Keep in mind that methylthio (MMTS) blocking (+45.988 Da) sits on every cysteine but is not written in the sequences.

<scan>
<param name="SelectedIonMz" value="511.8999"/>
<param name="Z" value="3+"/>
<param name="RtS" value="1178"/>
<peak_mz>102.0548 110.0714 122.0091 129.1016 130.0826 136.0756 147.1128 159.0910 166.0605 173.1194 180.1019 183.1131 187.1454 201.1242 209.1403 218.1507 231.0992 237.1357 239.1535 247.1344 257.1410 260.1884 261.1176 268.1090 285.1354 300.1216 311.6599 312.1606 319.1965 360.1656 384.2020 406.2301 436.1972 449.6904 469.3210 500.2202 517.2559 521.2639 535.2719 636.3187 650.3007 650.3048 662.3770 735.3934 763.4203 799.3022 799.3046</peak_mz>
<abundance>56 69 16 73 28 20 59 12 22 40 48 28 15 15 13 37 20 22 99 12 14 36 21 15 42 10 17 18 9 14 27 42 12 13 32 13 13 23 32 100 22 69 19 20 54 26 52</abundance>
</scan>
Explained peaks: 147.1128 (y1 +K) | 218.1507 (y2 +A) | 319.1965 (y3 +T) | 406.2301 (y4 +S) | 535.2719 (y5 +E) | 636.3187 (y6 +T) | 735.3934 (y7 +V) | 285.1354 (b2 +FH) | 384.2020 (b3 +V) | 521.2639 (b4 +H) | 650.3048 (b5 +E) | 799.3022 (b6 +C) | 449.6904 (b7^2 +V) | 500.2202 (b8^2 +T) | 129.1016 (y1-18) | 201.1242 (y2-17) | 517.2559 (y5-18) | 257.1410 (a2) | 209.1403 (internal HV-28) | 231.0992 (internal TE) | 237.1357 (internal HV) | 102.0548 (imm E) | 110.0714 (imm H)
Top candidate: FHVHECVTESTAK [confident]
Modified residues: only the fixed ones
Explained intensity: 55%
Bond coverage: 11 of 12
Order not shown by the fragments: F1-H2

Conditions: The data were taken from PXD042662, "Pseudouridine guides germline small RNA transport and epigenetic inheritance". Sample: Arabidopsis thaliana. Sample conditions: extract: anti-GFP immunoprecipitation. Proteolysis: trypsin. Data acquired on Orbitrap Exploris 480.